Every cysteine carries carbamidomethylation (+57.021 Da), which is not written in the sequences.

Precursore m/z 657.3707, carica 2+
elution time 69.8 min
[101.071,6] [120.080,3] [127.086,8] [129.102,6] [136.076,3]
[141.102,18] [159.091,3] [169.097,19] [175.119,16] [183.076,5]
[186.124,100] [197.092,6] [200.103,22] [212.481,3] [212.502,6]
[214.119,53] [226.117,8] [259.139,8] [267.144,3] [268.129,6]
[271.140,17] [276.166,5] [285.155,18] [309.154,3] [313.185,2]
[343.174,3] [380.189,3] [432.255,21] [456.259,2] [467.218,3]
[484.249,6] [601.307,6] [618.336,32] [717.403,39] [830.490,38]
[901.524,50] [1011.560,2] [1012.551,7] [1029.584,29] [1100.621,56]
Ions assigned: 175.119: y1+, 276.166: y2+, 432.255: y4+, 618.336: y5+, 830.490: y7+, 901.524: y8+, 1029.584: y9+, 1100.621: y10+, 214.119: b2+, 285.155: b3+, 484.249: b5+, 259.139: y2-NH3+, 601.307: y5-NH3+, 1012.551: y9-NH3+, 197.092: b2-NH3+, 267.144: b3-H2O+, 268.129: b3-NH3+, 186.124: a2+, 456.259: a5+, 200.103: internal AQ, 271.140: internal AQA, 343.174: internal WGV, 101.071: Imm-Q, 159.091: Imm-W
Putative peptide: NVAQAVIWGVTR (0.90); NVAQAIVWGVTR (0.05)
Modifications: none | Elemental formula: C59H96N18O16 | Error: +1.3 ppm | Explained intensity: 80% | Bond coverage: 8 of 11 | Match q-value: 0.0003 | From protein: Cytochrome c, mono-and diheme variants (SAMN04488557_1032, A0A1I7N1W1) | Position in protein: 380-391 | Measured neutral mass: 1312.727 Da | Residues the ladder does not order: N1-V2, V6-I7, G9-V10

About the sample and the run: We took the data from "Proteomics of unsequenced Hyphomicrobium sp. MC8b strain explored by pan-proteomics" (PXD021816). The sample under study is from Hyphomicrobium sp. MC8b. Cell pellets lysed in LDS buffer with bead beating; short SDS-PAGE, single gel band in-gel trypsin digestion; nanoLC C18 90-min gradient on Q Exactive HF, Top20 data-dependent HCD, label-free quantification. The proteins were cleaved with trypsin. Analysis was carried out on Q Exactive HF.